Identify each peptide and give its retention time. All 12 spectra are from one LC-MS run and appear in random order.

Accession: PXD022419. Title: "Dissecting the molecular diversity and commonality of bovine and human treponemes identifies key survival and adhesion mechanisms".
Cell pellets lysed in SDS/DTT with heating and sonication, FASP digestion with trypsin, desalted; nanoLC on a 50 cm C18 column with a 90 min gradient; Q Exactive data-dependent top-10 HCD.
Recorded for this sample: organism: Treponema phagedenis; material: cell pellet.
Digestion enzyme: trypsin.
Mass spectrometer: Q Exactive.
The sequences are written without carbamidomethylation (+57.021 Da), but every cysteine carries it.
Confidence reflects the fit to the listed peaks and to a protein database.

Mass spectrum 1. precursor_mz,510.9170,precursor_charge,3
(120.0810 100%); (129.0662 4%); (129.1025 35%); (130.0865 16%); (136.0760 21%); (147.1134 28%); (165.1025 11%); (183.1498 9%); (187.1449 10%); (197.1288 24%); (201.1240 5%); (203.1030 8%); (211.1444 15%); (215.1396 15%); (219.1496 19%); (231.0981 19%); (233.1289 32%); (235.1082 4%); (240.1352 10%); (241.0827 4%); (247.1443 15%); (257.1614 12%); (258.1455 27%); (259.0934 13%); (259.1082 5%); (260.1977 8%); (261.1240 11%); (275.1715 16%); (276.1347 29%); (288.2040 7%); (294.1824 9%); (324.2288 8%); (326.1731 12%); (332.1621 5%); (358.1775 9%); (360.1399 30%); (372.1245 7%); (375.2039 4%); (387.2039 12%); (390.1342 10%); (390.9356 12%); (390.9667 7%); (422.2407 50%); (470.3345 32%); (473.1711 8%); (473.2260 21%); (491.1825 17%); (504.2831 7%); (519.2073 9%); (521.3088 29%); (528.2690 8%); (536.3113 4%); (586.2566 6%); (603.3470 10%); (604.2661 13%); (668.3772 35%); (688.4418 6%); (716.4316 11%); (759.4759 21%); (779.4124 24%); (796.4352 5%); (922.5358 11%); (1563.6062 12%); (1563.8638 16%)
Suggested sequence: ITEEMMQFVFQK
Match probability: 99%
Other contenders: nothing close
Annotation: 120.0810: imm(F) | 129.1025: y1-H2O | 130.0865: y1-NH3 | 147.1134: y1 | 187.1449: a2 | 197.1288: b2-H2O | 203.1030: internal TE-CO | 215.1396: b2 | 219.1496: internal FV-CO | 231.0981: internal TE | 241.0827: internal EE-H2O | 247.1443: internal FV | 257.1614: y2-H2O | 258.1455: y2-NH3 | 259.0934: internal EE | 275.1715: y2 | 276.1347: internal QF | 326.1731: b3-H2O | 360.1399: internal TEE | 372.1245: internal EEM-H2O | 375.2039: internal QFV | 390.1342: internal EEM | 422.2407: y3 | 473.2260: b4 | 491.1825: internal TEEM | 504.2831: y4-NH3 | 521.3088: y4 | 586.2566: b5-H2O | 604.2661: b5 | 668.3772: y5 | 779.4124: y6-NH3 | 796.4352: y6
Retention time: 65.0 min

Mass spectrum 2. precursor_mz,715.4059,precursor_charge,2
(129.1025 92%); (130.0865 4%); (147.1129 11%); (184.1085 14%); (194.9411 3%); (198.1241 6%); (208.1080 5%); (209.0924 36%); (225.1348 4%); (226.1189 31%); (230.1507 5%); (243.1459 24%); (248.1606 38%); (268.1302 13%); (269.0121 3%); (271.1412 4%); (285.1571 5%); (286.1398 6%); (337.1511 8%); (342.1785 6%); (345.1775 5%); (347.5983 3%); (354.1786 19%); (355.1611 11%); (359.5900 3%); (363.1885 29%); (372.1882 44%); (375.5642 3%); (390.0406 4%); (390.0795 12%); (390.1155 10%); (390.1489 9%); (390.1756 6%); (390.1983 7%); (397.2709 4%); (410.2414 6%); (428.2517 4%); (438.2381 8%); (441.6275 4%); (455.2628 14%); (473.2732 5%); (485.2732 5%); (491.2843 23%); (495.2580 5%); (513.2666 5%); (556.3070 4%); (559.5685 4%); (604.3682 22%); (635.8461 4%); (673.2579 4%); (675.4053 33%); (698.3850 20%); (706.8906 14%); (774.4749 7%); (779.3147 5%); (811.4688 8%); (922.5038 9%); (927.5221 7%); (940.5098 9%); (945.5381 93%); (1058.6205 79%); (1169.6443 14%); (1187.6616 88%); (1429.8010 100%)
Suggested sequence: NKELGNVALKDTK
Match probability: 99%
Other contenders: nothing close
Annotation: 129.1025: y1-H2O | 130.0865: y1-NH3 | 147.1129: y1 | 225.1348: b2-H2O | 226.1189: b2-NH3 | 230.1507: y2-H2O | 243.1459: b2 | 248.1606: y2 | 271.1412: internal GNV | 285.1571: internal LGN | 342.1785: internal GNVA | 345.1775: y3-H2O | 354.1786: b3-H2O | 355.1611: b3-NH3 | 363.1885: y3 | 372.1882: b3 | 428.2517: internal KELG | 473.2732: y9++ | 485.2732: b4 | 491.2843: y4 | 604.3682: y5 | 675.4053: y6 | 706.8906: precursor-NH3++ | 774.4749: y7 | 922.5038: b9-NH3 | 927.5221: y9-H2O | 945.5381: y9 | 1058.6205: y10 | 1187.6616: y11 | 1429.8010: precursor
Retention time: 22.7 min

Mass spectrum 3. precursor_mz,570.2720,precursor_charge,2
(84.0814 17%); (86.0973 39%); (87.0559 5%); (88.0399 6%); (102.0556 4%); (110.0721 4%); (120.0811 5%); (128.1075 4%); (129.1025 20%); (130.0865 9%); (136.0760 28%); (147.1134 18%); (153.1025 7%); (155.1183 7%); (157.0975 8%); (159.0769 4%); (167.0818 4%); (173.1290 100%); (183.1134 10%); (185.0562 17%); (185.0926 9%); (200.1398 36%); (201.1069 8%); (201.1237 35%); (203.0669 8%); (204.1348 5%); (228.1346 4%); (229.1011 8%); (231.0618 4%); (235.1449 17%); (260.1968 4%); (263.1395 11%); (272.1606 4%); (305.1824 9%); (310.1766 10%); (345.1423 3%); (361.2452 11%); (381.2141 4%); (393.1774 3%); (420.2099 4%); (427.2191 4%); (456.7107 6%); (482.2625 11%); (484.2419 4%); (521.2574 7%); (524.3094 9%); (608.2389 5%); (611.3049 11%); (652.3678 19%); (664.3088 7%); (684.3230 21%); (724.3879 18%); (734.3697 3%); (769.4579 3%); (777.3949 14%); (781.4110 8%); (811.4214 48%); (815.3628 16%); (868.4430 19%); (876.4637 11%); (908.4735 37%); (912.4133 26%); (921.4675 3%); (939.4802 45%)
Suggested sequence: NLPMYTDTGK
Match probability: 90%
Other contenders: nothing close
Annotation: 84.0814: imm(K-NH3) | 86.0973: imm(L/I) | 87.0559: a1 | 88.0399: imm(D) | 129.1025: y1-H2O | 130.0865: y1-NH3 | 136.0760: imm(Y) | 147.1134: y1 | 200.1398: a2 | 204.1348: y2 | 228.1346: b2 | 305.1824: y3 | 420.2099: y4 | 456.7107: y8++ | 521.2574: y5 | 608.2389: internal PMYTD | 684.3230: y6 | 815.3628: y7 | 912.4133: y8
Likely co-fragmented peptide: SIASEGAYTLK/2 at m/z 570.30, with 201.1237: b2 | 260.1968: y2 | 272.1606: b3 | 361.2452: y3 | 524.3094: y4 | 652.3678: y6 | 781.4110: y7 | 868.4430: y8 | 939.4802: y9
Retention time: 36.9 min

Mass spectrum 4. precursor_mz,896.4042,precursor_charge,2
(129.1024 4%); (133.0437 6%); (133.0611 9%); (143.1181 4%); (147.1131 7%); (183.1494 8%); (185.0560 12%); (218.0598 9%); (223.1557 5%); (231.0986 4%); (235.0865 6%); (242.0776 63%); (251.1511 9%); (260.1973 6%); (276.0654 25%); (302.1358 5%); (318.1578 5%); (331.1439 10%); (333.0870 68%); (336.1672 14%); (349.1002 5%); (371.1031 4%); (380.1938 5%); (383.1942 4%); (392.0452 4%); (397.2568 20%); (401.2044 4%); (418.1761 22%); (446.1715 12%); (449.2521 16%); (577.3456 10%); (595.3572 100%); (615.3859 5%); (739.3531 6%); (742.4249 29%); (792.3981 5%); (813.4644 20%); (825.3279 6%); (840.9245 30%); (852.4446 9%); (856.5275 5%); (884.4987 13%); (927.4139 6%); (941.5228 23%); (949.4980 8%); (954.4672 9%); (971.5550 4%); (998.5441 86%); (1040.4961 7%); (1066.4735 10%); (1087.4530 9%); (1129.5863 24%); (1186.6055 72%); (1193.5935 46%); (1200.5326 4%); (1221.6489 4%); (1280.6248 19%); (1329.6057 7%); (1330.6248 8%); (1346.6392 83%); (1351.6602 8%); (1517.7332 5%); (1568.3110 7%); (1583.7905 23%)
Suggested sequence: DCGICGMGGAAFPTHIK
Match probability: 99%
Other contenders: nothing close
Annotation: 129.1024: y1-H2O | 133.0437: imm(C(cam)) | 147.1131: y1 | 218.0598: internal CG | 223.1557: internal HI-CO | 251.1511: internal HI | 260.1973: y2 | 276.0654: b2 | 318.1578: internal PTH-H2O | 331.1439: internal CGI | 333.0870: b3 | 336.1672: internal PTH | 349.1002: internal CGM | 397.2568: y3 | 418.1761: a4 | 446.1715: b4 | 449.2521: internal PTHI | 577.3456: y5-H2O | 595.3572: y5 | 742.4249: y6 | 813.4644: y7 | 884.4987: y8 | 941.5228: y9 | 998.5441: y10 | 1129.5863: y11 | 1186.6055: y12 | 1329.6057: y13-NH3 | 1346.6392: y13
Retention time: 49.1 min

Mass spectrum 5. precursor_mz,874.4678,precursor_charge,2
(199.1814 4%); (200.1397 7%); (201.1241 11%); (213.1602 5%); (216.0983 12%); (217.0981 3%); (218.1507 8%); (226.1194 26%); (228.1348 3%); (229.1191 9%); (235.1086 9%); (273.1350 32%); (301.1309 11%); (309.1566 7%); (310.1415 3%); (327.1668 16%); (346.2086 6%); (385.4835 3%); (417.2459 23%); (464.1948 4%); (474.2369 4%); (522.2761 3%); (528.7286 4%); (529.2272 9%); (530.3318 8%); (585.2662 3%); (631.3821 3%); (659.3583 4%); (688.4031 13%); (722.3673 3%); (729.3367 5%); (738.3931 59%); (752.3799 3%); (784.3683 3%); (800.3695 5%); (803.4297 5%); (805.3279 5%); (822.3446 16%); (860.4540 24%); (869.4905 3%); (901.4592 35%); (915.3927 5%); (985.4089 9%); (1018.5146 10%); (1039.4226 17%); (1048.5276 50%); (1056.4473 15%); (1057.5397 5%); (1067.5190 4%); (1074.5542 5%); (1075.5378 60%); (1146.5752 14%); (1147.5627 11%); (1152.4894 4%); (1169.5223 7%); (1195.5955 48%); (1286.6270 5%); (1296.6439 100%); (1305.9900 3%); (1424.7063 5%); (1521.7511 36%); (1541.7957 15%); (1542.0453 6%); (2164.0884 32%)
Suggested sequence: IIPQTFFYPFAFTR
Match probability: 99%
Other contenders: nothing close
Annotation: 199.1814: a2 | 309.1566: internal PQT-H2O | 327.1668: internal PQT | 474.2369: internal PQTF | 738.3931: y6 | 752.3799: y12-H2O++ | 784.3683: internal PQTFFY | 901.4592: y7 | 1048.5276: y8 | 1195.5955: y9 | 1296.6439: y10 | 1424.7063: y11 | 1521.7511: y12
Retention time: 79.9 min

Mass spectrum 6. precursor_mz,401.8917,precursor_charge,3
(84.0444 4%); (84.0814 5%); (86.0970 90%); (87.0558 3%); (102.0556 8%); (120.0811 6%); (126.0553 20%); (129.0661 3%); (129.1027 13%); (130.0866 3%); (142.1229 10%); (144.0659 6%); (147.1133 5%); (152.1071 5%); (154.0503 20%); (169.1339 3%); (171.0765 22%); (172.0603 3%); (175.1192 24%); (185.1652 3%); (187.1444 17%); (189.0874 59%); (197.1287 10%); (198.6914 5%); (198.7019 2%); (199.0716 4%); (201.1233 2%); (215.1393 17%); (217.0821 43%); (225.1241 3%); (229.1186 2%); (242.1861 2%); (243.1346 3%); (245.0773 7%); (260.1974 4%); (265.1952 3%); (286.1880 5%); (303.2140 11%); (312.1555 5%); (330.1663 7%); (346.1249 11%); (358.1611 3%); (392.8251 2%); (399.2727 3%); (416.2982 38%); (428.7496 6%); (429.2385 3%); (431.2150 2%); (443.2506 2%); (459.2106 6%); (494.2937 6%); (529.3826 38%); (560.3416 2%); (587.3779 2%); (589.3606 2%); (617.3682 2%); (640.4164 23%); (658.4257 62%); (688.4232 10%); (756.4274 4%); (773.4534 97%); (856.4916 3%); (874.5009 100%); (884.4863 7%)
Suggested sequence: SELTDEIIKR
Match probability: 99%
Other contenders: nothing close
Annotation: 84.0444: imm(E-H2O) | 84.0814: imm(K-NH3) | 86.0970: imm(L/I) | 102.0556: imm(E) | 175.1192: y1 | 187.1444: internal LT-CO | 189.0874: a2 | 197.1287: internal LT-H2O | 199.0716: b2-H2O | 215.1393: internal LT | 217.0821: b2 | 225.1241: internal EL-H2O | 242.1861: internal IK | 243.1346: internal EL | 245.0773: internal DE | 265.1952: y4++ | 286.1880: y2-NH3 | 303.2140: y2 | 312.1555: b3-H2O | 330.1663: b3 | 346.1249: internal TDE | 358.1611: internal DEI | 399.2727: y3-NH3 | 416.2982: y3 | 428.7496: y7-H2O++ | 429.2385: y7-NH3++ | 431.2150: b4 | 459.2106: internal ELTD | 494.2937: y8++ | 529.3826: y4 | 640.4164: y5-H2O | 658.4257: y5 | 756.4274: y6-NH3 | 773.4534: y6 | 856.4916: y7-H2O | 874.5009: y7
Retention time: 38.6 min

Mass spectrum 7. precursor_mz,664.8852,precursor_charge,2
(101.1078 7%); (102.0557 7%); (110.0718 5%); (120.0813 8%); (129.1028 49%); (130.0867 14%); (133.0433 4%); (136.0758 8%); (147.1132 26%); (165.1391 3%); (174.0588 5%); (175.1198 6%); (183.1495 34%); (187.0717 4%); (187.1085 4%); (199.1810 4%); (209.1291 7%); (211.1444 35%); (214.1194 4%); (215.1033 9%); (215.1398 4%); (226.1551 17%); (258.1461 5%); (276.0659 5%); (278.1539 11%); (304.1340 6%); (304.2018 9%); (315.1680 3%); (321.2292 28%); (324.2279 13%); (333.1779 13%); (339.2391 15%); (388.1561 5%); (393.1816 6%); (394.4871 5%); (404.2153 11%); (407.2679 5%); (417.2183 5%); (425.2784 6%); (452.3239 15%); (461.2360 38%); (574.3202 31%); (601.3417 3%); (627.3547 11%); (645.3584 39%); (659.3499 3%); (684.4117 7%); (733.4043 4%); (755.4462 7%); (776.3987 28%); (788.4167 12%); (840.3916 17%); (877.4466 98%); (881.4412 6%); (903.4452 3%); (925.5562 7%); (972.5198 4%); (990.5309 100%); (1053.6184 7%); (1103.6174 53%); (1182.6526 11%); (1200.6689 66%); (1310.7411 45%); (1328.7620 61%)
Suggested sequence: KPLLTMALGAGEK
Match probability: 99%
Other contenders: nothing close
Annotation: 101.1078: a1 | 102.0557: imm(E) | 129.1028: y1-H2O | 130.0867: y1-NH3 | 147.1132: y1 | 183.1495: internal PL-CO | 187.0717: internal GE | 209.1291: b2-NH3 | 211.1444: internal PL | 215.1398: internal LT | 226.1551: b2 | 258.1461: y2-H2O | 304.1340: internal TMA | 315.1680: y3-H2O | 321.2292: b3-H2O | 324.2279: internal PLL | 333.1779: y3 | 339.2391: b3 | 404.2153: y4 | 417.2183: internal LTMA | 425.2784: internal PLLT | 452.3239: b4 | 461.2360: y5 | 574.3202: y6 | 627.3547: internal PLLTMA | 645.3584: y7 | 684.4117: b6 | 755.4462: b7 | 776.3987: y8 | 877.4466: y9 | 925.5562: b9 | 972.5198: y10-H2O | 990.5309: y10 | 1053.6184: b11 | 1103.6174: y11 | 1182.6526: b12 | 1200.6689: y12 | 1328.7620: precursor
Retention time: 43.7 min

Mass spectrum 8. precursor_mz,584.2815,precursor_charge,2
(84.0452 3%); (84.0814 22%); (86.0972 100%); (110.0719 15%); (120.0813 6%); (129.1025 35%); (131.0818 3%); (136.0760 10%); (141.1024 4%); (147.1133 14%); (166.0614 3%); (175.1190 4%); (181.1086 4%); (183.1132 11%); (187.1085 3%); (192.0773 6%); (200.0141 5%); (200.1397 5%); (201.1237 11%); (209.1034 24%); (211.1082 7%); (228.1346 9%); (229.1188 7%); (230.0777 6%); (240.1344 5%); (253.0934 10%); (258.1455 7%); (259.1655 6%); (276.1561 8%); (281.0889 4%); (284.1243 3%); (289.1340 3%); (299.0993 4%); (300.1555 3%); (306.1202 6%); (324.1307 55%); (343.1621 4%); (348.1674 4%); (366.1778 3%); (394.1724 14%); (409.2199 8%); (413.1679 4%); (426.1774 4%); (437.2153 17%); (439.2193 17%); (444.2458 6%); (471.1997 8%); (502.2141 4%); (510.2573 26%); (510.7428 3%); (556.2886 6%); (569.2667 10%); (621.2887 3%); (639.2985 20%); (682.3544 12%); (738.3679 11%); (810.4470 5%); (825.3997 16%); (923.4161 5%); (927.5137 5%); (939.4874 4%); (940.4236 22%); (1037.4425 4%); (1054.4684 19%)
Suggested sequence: INDSVEAYEK
Match probability: 99%
Other contenders: nothing close
Annotation: 84.0452: imm(E-H2O) | 84.0814: imm(K-NH3) | 86.0972: imm(L/I) | 129.1025: y1-H2O | 136.0760: imm(Y) | 147.1133: y1 | 187.1085: internal SV | 200.1397: a2 | 201.1237: internal VE-CO | 211.1082: b2-NH3 | 228.1346: b2 | 229.1188: internal VE | 230.0777: internal ND | 258.1455: y2-H2O | 276.1561: y2 | 300.1555: internal VEA | 343.1621: b3 | 413.1679: b4-NH3 | 439.2193: y3 | 510.2573: y4 | 621.2887: y5-H2O | 639.2985: y5 | 738.3679: y6 | 825.3997: y7 | 940.4236: y8 | 1037.4425: y9-NH3 | 1054.4684: y9
Retention time: 31.7 min

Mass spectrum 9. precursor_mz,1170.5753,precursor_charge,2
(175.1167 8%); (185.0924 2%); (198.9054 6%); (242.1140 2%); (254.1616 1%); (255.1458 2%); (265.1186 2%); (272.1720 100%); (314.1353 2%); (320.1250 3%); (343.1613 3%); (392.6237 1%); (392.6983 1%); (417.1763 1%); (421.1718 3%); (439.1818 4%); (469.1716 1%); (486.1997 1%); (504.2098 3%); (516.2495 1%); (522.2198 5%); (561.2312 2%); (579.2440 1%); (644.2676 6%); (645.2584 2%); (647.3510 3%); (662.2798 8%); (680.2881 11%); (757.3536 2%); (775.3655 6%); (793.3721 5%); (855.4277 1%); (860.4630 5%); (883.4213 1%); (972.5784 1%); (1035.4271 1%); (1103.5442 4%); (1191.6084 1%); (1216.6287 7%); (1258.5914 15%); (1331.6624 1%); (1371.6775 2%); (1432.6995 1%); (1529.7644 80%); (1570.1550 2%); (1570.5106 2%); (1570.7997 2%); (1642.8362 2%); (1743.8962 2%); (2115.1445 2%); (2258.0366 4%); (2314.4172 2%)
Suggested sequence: SSYTTGTIPTDINEGGVFLDPR
Match probability: 99%
Other contenders: nothing close
Annotation: 175.1167: y1 | 254.1616: y2-H2O | 255.1458: y2-NH3 | 265.1186: internal YT | 272.1720: y2 | 314.1353: internal PTD | 320.1250: b3-H2O | 343.1613: internal DIN | 421.1718: b4-H2O | 439.1818: b4 | 522.2198: b5-H2O | 579.2440: b6-H2O | 647.3510: y5 | 680.2881: b7-H2O | 793.3721: b8-H2O | 860.4630: y8 | 1103.5442: y10 | 1216.6287: y11 | 1331.6624: y12 | 1432.6995: y13 | 1529.7644: y14 | 1642.8362: y15 | 1743.8962: y16
Retention time: 63.4 min

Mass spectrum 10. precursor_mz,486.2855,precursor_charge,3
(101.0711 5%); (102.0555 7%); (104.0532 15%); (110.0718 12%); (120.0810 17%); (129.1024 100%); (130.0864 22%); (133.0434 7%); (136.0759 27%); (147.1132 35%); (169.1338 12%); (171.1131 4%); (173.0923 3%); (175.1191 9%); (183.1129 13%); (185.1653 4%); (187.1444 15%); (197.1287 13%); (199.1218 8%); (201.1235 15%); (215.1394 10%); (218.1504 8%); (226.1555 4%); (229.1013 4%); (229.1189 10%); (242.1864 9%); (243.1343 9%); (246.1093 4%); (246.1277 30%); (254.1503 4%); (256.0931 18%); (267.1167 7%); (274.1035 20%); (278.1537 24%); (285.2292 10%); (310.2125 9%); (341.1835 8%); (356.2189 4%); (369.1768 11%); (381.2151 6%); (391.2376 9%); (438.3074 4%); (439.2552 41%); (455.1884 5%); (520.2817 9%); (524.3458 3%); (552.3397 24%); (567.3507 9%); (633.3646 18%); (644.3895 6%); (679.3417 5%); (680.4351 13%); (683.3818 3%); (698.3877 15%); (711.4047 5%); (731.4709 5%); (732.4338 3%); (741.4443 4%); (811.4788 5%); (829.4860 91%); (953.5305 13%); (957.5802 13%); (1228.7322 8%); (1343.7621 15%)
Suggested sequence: IDGTIKPVIEIMK
Match probability: 99%
Other contenders: nothing close
Annotation: 102.0555: imm(E) | 104.0532: imm(M) | 129.1024: y1-H2O | 130.0864: y1-NH3 | 147.1132: y1 | 201.1235: a2 | 229.1189: b2 | 256.0931: internal DGT-H2O | 274.1035: internal DGT | 278.1537: y2 | 310.2125: internal PVI | 356.2189: internal IEI | 369.1768: b4-H2O | 391.2376: y3 | 438.3074: internal IKPV | 439.2552: internal PVIE | 520.2817: y4 | 552.3397: internal PVIEI | 633.3646: y5 | 683.3818: internal PVIEIM | 732.4338: y6 | 811.4788: y7-H2O | 829.4860: y7 | 957.5802: y8 | 1228.7322: y11 | 1343.7621: y12
Retention time: 51.2 min

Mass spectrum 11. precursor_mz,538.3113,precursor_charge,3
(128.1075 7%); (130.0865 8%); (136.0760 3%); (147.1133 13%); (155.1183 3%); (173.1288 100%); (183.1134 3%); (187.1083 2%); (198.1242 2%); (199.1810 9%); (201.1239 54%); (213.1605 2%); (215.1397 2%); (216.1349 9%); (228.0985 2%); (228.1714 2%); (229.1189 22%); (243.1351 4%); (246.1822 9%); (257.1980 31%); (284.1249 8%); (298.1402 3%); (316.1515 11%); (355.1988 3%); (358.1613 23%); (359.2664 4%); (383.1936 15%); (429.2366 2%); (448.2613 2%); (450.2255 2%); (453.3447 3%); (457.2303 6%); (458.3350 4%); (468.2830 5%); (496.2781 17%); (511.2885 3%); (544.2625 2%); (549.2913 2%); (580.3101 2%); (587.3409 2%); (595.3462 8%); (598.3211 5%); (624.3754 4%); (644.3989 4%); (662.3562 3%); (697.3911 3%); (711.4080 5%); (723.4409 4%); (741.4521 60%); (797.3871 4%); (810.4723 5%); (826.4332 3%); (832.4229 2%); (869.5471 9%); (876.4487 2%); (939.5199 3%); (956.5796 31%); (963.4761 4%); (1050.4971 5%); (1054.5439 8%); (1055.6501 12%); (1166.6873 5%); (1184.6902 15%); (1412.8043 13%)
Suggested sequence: TVDIEVSKPGEVIVK
Match probability: 99%
Other contenders: nothing close
Annotation: 130.0865: y1-NH3 | 147.1133: y1 | 173.1288: a2 | 183.1134: b2-H2O | 187.1083: internal VS | 198.1242: internal SK-H2O | 201.1239: b2 | 213.1605: internal VI | 215.1397: internal IE-CO | 216.1349: internal SK | 228.1714: y2-H2O | 229.1189: internal DI | 243.1351: internal IE | 246.1822: y2 | 284.1249: internal PGE | 298.1402: b3-H2O | 316.1515: b3 | 358.1613: internal DIE | 359.2664: y3 | 383.1936: internal PGEV | 429.2366: b4 | 457.2303: internal VDIE | 458.3350: y4 | 496.2781: internal PGEVI | 595.3462: internal PGEVIV | 644.3989: y6 | 723.4409: y7-H2O | 741.4521: y7 | 869.5471: y8 | 956.5796: y9 | 1055.6501: y10 | 1166.6873: y11-H2O | 1184.6902: y11 | 1412.8043: y13
Retention time: 43.2 min

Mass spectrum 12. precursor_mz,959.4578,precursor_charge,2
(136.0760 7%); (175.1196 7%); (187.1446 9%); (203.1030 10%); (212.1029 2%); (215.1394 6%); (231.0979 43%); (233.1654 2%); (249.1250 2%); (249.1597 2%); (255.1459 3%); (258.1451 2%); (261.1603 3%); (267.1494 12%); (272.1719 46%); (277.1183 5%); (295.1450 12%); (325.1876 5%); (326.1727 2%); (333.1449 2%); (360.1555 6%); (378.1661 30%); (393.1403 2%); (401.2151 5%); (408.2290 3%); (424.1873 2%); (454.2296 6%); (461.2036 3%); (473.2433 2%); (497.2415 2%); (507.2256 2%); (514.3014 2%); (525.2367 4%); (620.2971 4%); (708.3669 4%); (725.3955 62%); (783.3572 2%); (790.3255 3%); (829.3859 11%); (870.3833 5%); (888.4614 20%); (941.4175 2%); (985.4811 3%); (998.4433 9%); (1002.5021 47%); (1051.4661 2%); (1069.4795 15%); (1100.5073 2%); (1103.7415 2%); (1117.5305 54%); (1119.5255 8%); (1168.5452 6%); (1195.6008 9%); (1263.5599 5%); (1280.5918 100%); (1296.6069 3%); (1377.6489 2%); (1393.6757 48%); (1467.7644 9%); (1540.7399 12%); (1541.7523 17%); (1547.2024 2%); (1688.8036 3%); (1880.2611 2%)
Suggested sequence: TEFFLYDNYPNLEPR
Match probability: 99%
Other contenders: nothing close
Annotation: 136.0760: imm(Y) | 175.1196: y1 | 203.1030: a2 | 212.1029: internal PN | 231.0979: b2 | 233.1654: internal FL-CO | 249.1250: internal EF-CO | 255.1459: y2-NH3 | 261.1603: internal FL | 267.1494: internal FF-CO | 272.1719: y2 | 277.1183: internal EF | 295.1450: internal FF | 325.1876: internal PNL | 360.1555: b3-H2O | 378.1661: b3 | 393.1403: internal YDN | 401.2151: y3 | 408.2290: internal FFL | 424.1873: internal EFF | 454.2296: internal PNLE | 497.2415: a4 | 507.2256: b4-H2O | 514.3014: y4 | 525.2367: b4 | 708.3669: y6-NH3 | 725.3955: y6 | 888.4614: y7 | 985.4811: y8-NH3 | 1002.5021: y8 | 1100.5073: y9-NH3 | 1117.5305: y9 | 1263.5599: y10-NH3 | 1280.5918: y10 | 1393.6757: y11 | 1540.7399: y12 | 1541.7523: y12 13C
Likely co-fragmented peptide: TIMDYGAVAGASYTDEQK/2 at m/z 960.44, with 215.1394: b2 | 461.2036: b4 | 783.3572: y6 | 870.3833: y7 | 941.4175: y8 | 998.4433: y9 | 1069.4795: y10 | 1168.5452: y11 | 1296.6069: y13
Retention time: 67.6 min